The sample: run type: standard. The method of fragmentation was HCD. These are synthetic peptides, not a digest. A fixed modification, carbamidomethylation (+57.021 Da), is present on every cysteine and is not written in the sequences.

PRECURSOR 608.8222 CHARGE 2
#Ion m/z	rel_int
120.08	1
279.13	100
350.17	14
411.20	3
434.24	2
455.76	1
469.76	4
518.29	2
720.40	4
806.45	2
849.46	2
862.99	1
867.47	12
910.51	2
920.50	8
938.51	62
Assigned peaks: 120.08: Imm-F | 279.13: y2 | 350.17: y3 | 411.20: b4 | 434.24: b8^2 | 469.76: b9^2 | 518.29: b10^2 | 720.40: b7 | 806.45: y7 | 849.46: b8-18 | 867.47: b8 | 910.51: a9 | 920.50: b9-18 | 938.51: b9
Suggested sequence: TAHTPVLFAPY
How sure: firm, 99%
Modified residues: none
Elemental formula: C59H85N13O15
Monoisotopic mass: 1215.6288 Da
Matched intensity: 99%
Residues whose order the peaks leave open: T1-T4, P5-L7